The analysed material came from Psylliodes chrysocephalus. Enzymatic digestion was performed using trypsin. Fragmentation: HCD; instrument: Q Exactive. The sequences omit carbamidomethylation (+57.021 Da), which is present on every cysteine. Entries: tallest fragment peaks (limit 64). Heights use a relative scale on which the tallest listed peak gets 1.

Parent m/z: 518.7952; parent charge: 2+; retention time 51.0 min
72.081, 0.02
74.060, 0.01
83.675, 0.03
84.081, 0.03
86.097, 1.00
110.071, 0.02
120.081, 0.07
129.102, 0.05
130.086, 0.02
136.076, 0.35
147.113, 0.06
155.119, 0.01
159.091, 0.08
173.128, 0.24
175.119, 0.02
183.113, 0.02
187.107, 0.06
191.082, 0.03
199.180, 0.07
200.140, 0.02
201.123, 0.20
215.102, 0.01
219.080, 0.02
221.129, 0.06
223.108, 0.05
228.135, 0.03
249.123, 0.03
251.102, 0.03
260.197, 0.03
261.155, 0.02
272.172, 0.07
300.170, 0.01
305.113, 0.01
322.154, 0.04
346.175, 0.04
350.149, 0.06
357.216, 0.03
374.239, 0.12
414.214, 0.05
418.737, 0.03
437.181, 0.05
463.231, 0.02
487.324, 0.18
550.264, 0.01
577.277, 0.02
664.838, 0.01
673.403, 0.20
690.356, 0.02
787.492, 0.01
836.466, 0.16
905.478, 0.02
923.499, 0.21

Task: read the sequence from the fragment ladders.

Precursor record: m/z 518.7952 | charge 2+ | neutral mass 1035.576 Da.

y ions in order from the C-terminus, measured from water plus a proton (19.018):
y1 147.113: +128.095 = K
y2 260.197: +113.084 = L/I
y3 374.239: +114.042 = N
y4 487.324: +113.085 = L/I
y5 673.403: +186.079 = W
y6 836.466: +163.063 = Y
y7 923.499: +87.033 = S
Last y -> MH+ (whole peptide): 113.08 = L/I

Reading from the N-terminal end, the b series starts at a proton (1.007):
b2 201.123: +200.116 = a gap that fits L/I + S, or T + V (order open)
b4 550.264: +349.141 = a gap that fits W + Y (order open)

The spectrum matches ISYWLNLK, whose calculated mass is 1035.575 Da. The mass differences alone cannot distinguish L from I.

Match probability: 0.99
Ions assigned: {"84.081": "immonium K-NH3", "86.097": "immonium L/I", "129.102": "y1-H2O", "130.086": "y1-NH3", "136.076": "immonium Y", "147.113": "y1", "159.091": "immonium W", "173.128": "a2", "183.113": "b2-H2O", "200.140": "int(LN-CO)", "201.123": "b2", "223.108": "int(SY-CO)", "228.135": "int(LN)", "251.102": "int(SY)", "260.197": "y2", "300.170": "int(WL)", "322.154": "int(YW-CO)", "346.175": "b3-H2O", "350.149": "int(YW)", "357.216": "y3-NH3", "374.239": "y3", "414.214": "int(WLN)", "418.737": "y6²⁺", "437.181": "int(SYW)", "463.231": "int(YWL)", "487.324": "y4", "550.264": "b4", "577.277": "int(YWLN)", "673.403": "y5", "836.466": "y6", "923.499": "y7"}